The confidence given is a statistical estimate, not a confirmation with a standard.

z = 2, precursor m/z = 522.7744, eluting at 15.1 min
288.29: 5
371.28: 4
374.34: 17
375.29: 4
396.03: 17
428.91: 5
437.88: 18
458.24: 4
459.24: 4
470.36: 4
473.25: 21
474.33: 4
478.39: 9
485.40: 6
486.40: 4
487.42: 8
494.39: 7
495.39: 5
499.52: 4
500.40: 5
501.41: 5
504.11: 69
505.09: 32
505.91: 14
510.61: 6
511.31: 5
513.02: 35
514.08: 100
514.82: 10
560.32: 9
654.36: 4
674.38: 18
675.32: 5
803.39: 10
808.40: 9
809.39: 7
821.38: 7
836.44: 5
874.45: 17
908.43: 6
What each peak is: y4 (374.34); y5 +V (473.25); y6 +S (560.32); y7 +N (674.38); y8 +E (803.39); y9 +A (874.45); y9^2 (437.88); b4 (371.28); b7-NH3 (654.36); prec-H2O^2 (514.08); y4 13C (375.29); y5 13C (474.33); y7 13C (675.32)
Ranked matches:
* VAAENSVGAAR | 99%
Mods: none
Formula: C42H73N15O16
Precursor mass error: -1.6 ppm
Share of listed intensity explained: 44%
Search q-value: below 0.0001
Neutral mass: 1043.534 Da

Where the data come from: The sample under study is from Magallana gigas. Conditions of this sample: material: gill mitochondria; extract: phosphoprotein-enriched mitochondrial proteins. Proteins were digested with trypsin. Peptide fragmentation: CID. Expect fragment mass errors of up to 0.5 m/z.